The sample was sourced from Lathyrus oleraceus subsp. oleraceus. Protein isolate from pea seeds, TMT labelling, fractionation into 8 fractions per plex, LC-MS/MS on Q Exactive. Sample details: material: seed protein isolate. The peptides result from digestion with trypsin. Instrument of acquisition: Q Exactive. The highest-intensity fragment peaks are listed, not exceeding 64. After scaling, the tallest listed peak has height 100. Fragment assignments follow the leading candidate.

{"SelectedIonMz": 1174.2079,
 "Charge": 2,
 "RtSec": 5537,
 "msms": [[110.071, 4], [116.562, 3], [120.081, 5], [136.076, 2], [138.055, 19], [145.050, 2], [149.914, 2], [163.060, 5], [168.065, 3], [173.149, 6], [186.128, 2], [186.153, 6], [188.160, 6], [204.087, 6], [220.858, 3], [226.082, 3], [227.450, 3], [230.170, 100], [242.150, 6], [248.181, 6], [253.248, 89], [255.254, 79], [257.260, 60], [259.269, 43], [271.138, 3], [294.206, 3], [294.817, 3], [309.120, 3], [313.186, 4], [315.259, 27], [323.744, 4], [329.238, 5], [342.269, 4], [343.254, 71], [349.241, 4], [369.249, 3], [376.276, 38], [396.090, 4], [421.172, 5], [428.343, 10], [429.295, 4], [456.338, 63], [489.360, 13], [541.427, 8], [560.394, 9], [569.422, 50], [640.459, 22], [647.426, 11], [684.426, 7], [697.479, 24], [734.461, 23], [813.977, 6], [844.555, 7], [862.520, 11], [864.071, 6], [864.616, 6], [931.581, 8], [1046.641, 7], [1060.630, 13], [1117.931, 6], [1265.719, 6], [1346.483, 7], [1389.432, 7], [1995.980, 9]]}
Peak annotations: {"y1 +K[+229.1629]": 376.28, "y2 +I": 489.36, "y3 +A": 560.39, "y4 +S": 647.43, "y5 +S": 734.46, "y6 +Q": 862.52, "y8 +AL": 1046.64, "b1 +[+229.1629]-L": 343.25, "b2 +L": 456.34, "b3 +L": 569.42, "b4 +A": 640.46, "b5 +G": 697.48, "b6 +F": 844.56, "b7 +S": 931.58, "b8 +E": 1060.63, "a1": 315.26, "a2": 428.34, "a3": 541.43, "int. IQ": 242.15, "int. IQA": 313.19, "int. GFSE": 421.17, "F immonium": 120.08, "whole tag": 230.17}
Match: [+229.1629]-LLLAGFSEIQALQSSAIK[+229.1629]
Assignment confidence: near certain
Modifications: a TMT 6/10/11-plex tag on the N-terminus and a TMT 6/10/11-plex tag on K18
Molecular formula: C102[13C]8H185N23[15N]2O30
Theoretical neutral mass: 2346.3928 Da
Mass error: +3.6 ppm
Intensity explained: 54%
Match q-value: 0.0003
From protein: Anamorsin homolog (KIW84_073998, A0A9D4ZWA8)
Observed mass: 2346.401 Da